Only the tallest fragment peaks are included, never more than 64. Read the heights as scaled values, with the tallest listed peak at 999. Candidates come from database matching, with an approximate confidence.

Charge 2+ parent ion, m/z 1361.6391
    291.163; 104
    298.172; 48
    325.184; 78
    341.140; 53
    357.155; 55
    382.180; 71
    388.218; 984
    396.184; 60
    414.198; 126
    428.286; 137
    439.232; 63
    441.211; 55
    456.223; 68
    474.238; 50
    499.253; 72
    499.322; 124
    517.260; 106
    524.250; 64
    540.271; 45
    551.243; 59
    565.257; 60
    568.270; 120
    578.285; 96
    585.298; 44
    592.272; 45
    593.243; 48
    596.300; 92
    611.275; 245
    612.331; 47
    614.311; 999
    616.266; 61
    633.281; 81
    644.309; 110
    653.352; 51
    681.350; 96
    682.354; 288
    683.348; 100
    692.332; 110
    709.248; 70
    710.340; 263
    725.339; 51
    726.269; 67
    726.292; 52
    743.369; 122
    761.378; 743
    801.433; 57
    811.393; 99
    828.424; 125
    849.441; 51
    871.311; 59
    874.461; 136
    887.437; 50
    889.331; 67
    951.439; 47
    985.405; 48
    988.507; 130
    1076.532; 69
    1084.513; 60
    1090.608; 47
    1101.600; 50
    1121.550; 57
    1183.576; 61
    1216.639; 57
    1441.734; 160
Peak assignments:
mz,ion
291.163,y3
325.184,b4-H2O
388.218,y4
414.198,internal PTAGS
456.223,b5-H2O
474.238,b5
499.253,y5-H2O
517.260,y5
568.270,internal PENLN
596.300,y6-H2O
614.311,y6
681.350,internal PENLNL
743.369,b8
761.378,y7
874.461,y8
887.437,b10
988.507,y9
1084.513,b13-H3PO4
1101.600,y10
1183.576,b14-H3PO4
1441.734,y13
Rank 1: VVGSMPTAGSAGS(+79.97)VPENLNLFPEPGSK (moderate, 80%); VVGSMPTAGS(+79.97)AGSVPENLNLFPEPGSK (very low, 15%)
The peaks do not settle the modification site.
Protein: Stromal membrane-associated protein 2 (SMAP2, Q8WU79); Location: 228-254; Taxon: Homo sapiens

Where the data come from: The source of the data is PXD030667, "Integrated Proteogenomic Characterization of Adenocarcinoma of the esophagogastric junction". The sample comes from Homo sapiens. Cleavage enzyme: trypsin. Mass spectrometer: autoflex.